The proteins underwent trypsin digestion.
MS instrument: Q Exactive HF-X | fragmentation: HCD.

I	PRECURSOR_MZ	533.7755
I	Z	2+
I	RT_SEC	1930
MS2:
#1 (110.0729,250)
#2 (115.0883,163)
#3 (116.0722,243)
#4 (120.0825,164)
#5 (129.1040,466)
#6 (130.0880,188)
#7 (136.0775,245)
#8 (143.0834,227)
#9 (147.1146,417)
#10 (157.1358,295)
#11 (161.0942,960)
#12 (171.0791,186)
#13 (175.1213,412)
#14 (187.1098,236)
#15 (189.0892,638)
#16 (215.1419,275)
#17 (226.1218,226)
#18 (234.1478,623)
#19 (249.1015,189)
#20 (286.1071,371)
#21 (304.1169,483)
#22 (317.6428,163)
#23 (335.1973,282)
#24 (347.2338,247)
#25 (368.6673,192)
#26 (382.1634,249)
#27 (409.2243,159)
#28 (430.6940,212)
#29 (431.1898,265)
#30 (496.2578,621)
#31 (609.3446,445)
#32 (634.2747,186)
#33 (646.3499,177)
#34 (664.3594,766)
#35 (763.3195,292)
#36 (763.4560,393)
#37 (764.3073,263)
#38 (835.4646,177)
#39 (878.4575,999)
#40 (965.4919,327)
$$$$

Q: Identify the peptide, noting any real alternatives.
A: TSDVESLTSK [near certain]

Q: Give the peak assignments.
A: y1-H2O at 129.1040; y1-NH3 at 130.0880; y1 at 147.1146; a2 at 161.0942; b2-H2O at 171.0791; b2 at 189.0892; internal-LT at 215.1419; y2 at 234.1478; b3-H2O at 286.1071; b3 at 304.1169; y3 at 335.1973; y6-H2O at 646.3499; y6 at 664.3594; y8 at 878.4575; y9 at 965.4919